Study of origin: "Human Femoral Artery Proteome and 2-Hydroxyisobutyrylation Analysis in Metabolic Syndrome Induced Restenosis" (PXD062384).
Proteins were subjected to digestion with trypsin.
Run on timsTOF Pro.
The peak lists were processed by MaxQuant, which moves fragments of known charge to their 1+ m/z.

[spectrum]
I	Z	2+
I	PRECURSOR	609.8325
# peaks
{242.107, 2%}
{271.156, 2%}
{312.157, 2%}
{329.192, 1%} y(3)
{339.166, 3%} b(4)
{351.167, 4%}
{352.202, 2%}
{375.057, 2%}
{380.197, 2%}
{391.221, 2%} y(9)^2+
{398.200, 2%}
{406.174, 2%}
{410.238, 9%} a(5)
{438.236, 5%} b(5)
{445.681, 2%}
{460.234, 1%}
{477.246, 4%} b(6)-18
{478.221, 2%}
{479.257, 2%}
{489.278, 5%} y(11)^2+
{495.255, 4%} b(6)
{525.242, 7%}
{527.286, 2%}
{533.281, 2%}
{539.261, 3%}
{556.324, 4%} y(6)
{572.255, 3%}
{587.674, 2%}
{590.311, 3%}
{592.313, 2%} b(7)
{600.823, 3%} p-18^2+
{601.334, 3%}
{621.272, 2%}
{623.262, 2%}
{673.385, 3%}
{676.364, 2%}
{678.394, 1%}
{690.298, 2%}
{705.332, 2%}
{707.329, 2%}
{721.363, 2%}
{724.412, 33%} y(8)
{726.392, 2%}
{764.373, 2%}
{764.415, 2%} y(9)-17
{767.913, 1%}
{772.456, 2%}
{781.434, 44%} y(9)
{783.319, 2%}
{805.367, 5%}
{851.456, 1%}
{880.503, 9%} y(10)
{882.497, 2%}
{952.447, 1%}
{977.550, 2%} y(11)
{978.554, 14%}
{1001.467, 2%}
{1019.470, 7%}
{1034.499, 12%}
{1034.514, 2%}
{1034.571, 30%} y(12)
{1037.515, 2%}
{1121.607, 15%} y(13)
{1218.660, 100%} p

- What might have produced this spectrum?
  1. PSGPVGPAGAVGPR (0.99)

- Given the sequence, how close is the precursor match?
  The mass error is -1.0 ppm, as the calculated m/z is 609.8331.

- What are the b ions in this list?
  b4, b5, b6 and b7.

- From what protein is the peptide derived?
  Collagen alpha-2(I) chain (COL1A2, P08123), residues 983 to 996.

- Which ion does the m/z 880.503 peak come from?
  You are looking at y(10) at m/z 880.503, which corresponds to the last 10 residues (VGPAGAVGPR), charge 1+.